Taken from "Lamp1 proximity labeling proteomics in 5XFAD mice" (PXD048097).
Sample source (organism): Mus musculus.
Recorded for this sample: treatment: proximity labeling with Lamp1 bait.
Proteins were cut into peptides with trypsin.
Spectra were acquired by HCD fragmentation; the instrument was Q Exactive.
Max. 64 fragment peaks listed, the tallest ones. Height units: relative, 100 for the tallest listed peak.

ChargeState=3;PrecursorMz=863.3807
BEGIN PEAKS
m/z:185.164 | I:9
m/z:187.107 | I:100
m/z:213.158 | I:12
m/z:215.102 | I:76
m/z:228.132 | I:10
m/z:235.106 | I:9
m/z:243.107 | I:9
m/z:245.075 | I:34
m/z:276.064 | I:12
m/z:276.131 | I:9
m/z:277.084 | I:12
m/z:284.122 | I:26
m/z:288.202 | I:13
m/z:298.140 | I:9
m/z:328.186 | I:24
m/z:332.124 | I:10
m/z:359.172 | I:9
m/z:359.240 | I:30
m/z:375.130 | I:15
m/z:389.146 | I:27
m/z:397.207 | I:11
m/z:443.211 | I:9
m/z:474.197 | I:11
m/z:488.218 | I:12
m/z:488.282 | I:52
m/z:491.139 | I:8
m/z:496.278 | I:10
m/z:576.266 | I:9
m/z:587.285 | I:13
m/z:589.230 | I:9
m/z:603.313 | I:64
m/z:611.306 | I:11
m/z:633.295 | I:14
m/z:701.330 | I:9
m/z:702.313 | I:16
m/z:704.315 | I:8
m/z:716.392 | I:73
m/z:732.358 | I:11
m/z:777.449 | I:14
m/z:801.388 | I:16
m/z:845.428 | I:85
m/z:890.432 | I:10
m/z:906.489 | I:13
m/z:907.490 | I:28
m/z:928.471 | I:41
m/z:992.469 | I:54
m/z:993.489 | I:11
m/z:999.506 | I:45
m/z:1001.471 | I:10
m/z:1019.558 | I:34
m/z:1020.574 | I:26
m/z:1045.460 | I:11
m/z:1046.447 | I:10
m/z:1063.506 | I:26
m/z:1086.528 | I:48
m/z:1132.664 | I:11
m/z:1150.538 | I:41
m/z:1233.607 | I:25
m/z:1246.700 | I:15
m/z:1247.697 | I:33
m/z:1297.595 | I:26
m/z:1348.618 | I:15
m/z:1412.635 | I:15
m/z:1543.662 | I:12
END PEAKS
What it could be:
* DVLDC[+57.0215]VVDEMDFSAM[+15.9949]ELDEALR - 99%
Modifications: carbamidomethylation on C5 and oxidation on M15 | Theoretical neutral mass: 2587.1128 Da | Intensity explained: 69% | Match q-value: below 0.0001 | Source protein: IQ motif and SEC7 domain-containing protein 1 (Iqsec1, Q8R0S2) | Position in protein: 586-607 | Residues whose order the peaks leave open: D1-V2, C5-V6, D8-E9, L21-R22
Assigned peaks:
mz,ion
288.202,y(2)
359.240,y(3)
488.282,y(4)
603.313,y(5)
716.392,y(6)
845.428,y(7)
992.469,y(8)
1063.506,y(9)
1150.538,y(10)
1297.595,y(11)
1412.635,y(12)
1543.662,y(13)
215.102,b(2)
328.186,b(3)
443.211,b(4)
702.313,b(6)
801.388,b(7)
1045.460,b(9)
928.471,y(8)-CH4SO
999.506,y(9)-CH4SO
1233.607,y(11)-CH4SO
187.107,a(2)
185.164,internal VL-CO
213.158,internal VL
235.106,internal FS
245.075,internal DE
276.064,internal DC[+57.0215]
277.084,internal M[+15.9949]E
359.172,internal C[+57.0215]VV
375.130,internal DC[+57.0215]V
389.146,internal LDC[+57.0215]
474.197,internal DC[+57.0215]VV
488.218,internal VLDC[+57.0215]
491.139,internal DEMD